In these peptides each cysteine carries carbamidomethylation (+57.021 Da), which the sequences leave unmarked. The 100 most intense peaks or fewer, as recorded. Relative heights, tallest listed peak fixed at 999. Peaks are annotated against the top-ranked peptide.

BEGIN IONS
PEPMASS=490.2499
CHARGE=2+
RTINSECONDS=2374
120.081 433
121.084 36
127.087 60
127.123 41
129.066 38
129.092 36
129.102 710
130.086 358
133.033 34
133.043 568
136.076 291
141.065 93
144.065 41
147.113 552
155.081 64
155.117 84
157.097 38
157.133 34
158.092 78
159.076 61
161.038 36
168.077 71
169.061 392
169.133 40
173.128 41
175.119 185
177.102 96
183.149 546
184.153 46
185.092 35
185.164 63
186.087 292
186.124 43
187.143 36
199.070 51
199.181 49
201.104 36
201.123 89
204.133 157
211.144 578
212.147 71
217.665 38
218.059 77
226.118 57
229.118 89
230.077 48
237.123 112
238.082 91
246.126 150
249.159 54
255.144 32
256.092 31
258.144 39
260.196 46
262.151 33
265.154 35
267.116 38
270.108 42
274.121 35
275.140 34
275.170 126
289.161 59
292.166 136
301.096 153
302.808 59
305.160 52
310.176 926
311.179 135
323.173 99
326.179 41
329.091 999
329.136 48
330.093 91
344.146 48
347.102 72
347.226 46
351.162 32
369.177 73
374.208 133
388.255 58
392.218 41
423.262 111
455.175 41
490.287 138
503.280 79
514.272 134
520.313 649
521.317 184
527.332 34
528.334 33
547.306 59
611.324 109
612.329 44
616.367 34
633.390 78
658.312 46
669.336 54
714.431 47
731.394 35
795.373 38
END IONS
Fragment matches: y1 = 147.113, y2 = 310.176, y3 = 423.262, y4 = 520.313, y5 = 633.390, b3 = 347.102, y1-H2O = 129.102, y1-NH3 = 130.086, y2-H2O = 292.166, y5-NH3 = 616.367, b2-H2O = 169.061, b3-H2O = 329.091, a2 = 159.076, PIY internal = 374.208, imm C(cam) = 133.043, imm Y = 136.076, y2 13C = 311.179, b3-H2O 13C = 330.093, y4 13C = 521.317
Peptide call: EGCIPIYK - high, 98%
Chemical formula: C44H70N10O13S
Theoretical neutral mass: 978.4845 Da
Precursor mass error: +0.8 ppm
Cleavages seen: 5 of 7
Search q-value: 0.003
Protein: Uncharacterized protein (PMI2757, B4EYS1)
Species: Proteus mirabilis
Observed mass: 978.485 Da

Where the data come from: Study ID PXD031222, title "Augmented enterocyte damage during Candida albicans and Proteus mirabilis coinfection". Species in the dataset: Candida albicans and Proteus mirabilis HI4320. The proteins were cleaved with trypsin. Tandem mass spectra were obtained on Q Exactive HF.